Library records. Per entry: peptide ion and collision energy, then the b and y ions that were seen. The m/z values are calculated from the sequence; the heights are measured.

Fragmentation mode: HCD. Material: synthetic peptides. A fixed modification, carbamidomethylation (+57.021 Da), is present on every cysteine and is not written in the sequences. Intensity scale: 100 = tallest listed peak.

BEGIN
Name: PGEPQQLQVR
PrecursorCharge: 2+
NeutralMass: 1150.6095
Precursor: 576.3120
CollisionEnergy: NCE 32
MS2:
155.081|42% (b2+)
175.119|100% (y1+)
274.187|12% (y2+)
284.124|24% (b3+)
381.177|16% (b4+)
402.246|7% (y3+)
434.754|45% (y7++)
509.235|5% (b5+)
515.330|9% (y4+)
637.294|6% (b6+)
643.389|6% (y5+)
771.447|8% (y6+)
868.500|51% (y7+)
997.543|7% (y8+)
1054.564|7% (y9+)
END

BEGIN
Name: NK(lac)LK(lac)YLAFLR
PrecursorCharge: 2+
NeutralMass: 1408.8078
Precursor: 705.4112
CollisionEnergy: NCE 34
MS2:
175.119|19% (y1+)
288.203|7% (y2+)
315.166|84% (b2+)
428.250|27% (b3+)
435.271|11% (y3+)
506.309|22% (y4+)
618.355|4% (b9++)
619.393|24% (y5+)
628.366|5% (b4+)
782.456|70% (y6+)
982.572|85% (y7+)
1095.656|100% (y8+)
END

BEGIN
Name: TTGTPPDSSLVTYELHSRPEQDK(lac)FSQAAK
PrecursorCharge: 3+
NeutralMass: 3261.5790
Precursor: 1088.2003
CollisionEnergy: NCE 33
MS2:
147.113|42% (y1+)
203.103|66% (b2+)
218.150|26% (y2+)
260.124|25% (b3+)
361.172|31% (b4+)
417.246|28% (y4+)
651.346|23% (y6+)
1104.040|68% (y18++)
1153.574|36% (y19++)
1297.148|29% (y22++)
1320.632|30% (b13+)
1320.643|30% (y11+)
1354.662|33% (y23++)
1403.188|75% (y24++)
1451.714|100% (y25++)
END

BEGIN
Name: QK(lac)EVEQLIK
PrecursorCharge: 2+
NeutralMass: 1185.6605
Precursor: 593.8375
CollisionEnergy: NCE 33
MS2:
147.113|61% (y1+)
260.197|40% (y2+)
329.182|19% (b2+)
343.671|2% (b5++)
373.281|24% (y3+)
458.225|8% (b3+)
501.340|21% (y4+)
529.808|3% (y8++)
557.293|5% (b4+)
630.382|57% (y5+)
686.336|7% (b5+)
729.451|55% (y6+)
814.394|10% (b6+)
858.493|100% (y7+)
927.478|4% (b7+)
1058.609|12% (y8+)
END

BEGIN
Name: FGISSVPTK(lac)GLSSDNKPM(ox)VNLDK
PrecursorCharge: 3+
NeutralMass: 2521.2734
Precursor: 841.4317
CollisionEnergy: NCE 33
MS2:
147.113|13% (y1+)
205.097|23% (b2+)
262.140|12% (y2+)
318.181|12% (b3+)
375.224|5% (y3+)
405.213|13% (b4+)
489.267|16% (y4+)
492.245|4% (b5+)
588.335|7% (y5+)
682.330|6% (y12++)
735.371|3% (y6+)
767.383|9% (y14++)
832.423|54% (y7+)
867.441|20% (y15++)
917.964|10% (y16++)
960.518|4% (y8+)
966.491|100% (y17++)
967.980|9% (b18++)
1016.025|7% (y18++)
1074.536|14% (b20++)
1074.561|14% (y9+)
1103.057|10% (y20++)
1189.588|4% (y10+)
1276.620|12% (y11+)
1363.652|19% (y12+)
1533.758|22% (y14+)
END

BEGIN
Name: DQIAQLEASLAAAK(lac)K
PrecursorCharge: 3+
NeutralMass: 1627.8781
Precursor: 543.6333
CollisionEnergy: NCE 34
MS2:
147.113|12% (y1+)
244.093|76% (b2+)
347.229|44% (y2+)
357.177|25% (b3+)
418.266|40% (y3+)
428.214|23% (b4+)
489.303|65% (y4+)
556.273|19% (b5+)
560.340|100% (y5+)
601.343|2% (y11++)
669.357|24% (b6+)
673.424|23% (y6+)
760.456|29% (y7+)
798.399|11% (b7+)
831.493|28% (y8+)
869.436|6% (b8+)
956.468|6% (b9+)
960.536|14% (y9+)
1073.620|9% (y10+)
END

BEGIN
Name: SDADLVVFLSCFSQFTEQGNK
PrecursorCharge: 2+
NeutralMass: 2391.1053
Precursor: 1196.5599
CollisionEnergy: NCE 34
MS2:
147.113|13% (y1+)
203.066|35% (b2+)
261.156|17% (y2+)
274.103|16% (b3+)
318.177|17% (y3+)
389.130|100% (b4+)
446.236|39% (y4+)
502.214|78% (b5+)
575.278|29% (y5+)
601.283|61% (b6+)
676.326|47% (y6+)
700.351|16% (b7+)
823.394|39% (y7+)
951.453|19% (y8+)
1038.485|26% (y9+)
1185.553|24% (y10+)
1345.584|21% (y11+)
1432.616|42% (y12+)
1545.700|21% (y13+)
1692.769|20% (y14+)
END